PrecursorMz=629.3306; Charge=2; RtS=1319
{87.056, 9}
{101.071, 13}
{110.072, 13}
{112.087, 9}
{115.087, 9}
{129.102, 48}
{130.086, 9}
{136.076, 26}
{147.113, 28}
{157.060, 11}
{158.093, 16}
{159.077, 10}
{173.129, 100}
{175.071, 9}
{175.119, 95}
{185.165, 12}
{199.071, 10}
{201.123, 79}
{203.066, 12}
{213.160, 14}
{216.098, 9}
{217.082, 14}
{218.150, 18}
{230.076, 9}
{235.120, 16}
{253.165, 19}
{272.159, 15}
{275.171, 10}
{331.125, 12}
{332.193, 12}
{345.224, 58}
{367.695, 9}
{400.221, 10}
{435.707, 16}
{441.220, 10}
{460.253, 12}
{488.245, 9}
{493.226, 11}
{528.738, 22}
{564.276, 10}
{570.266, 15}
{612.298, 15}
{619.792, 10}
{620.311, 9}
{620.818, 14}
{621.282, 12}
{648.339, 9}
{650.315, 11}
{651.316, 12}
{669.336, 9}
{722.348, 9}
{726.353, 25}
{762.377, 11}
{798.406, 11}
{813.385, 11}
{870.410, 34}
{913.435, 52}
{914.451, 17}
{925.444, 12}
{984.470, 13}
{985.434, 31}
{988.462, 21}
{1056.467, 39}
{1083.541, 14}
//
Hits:
1) LREQAAEDAVR	99%
Chemical formula: C51H88N18O19
Precursor error: -0.5 ppm
Intensity explained: 29%
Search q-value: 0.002
From protein: Axoneme-associated protein GASP-180 (GL50803_0013475, A0A644F9I4)
Taxon: Giardia intestinalis
Neutral mass: 1256.647 Da
Residues whose order the peaks leave open: L1-R2, E3-E7
Ions assigned: 175.119 -> y(1) | 345.224 -> y(3) | 913.435 -> b(8) | 988.462 -> y(9) | 253.165 -> b(2)-NH3 | 158.093 -> y(1)-NH3 | 620.818 -> p-NH3++ | 1083.541 -> b(10) | 101.071 -> immonium Q | 984.470 -> b(9) | 460.253 -> y(4) | 798.406 -> b(7) | 564.276 -> y(10)-NH3++ | 112.087 -> immonium R-NH3

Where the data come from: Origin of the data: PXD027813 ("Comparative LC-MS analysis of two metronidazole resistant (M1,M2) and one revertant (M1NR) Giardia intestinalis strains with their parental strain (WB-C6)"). Organism(s): Giardia lamblia ATCC 50803. Recorded for this sample: material: trophozoite cells; medium: TYI-S-33; strain: WB-C6; genotype: parental, metronidazole sensitive. Proteins were subjected to digestion with trypsin. MS/MS on Q Exactive Plus, fragmentation by HCD.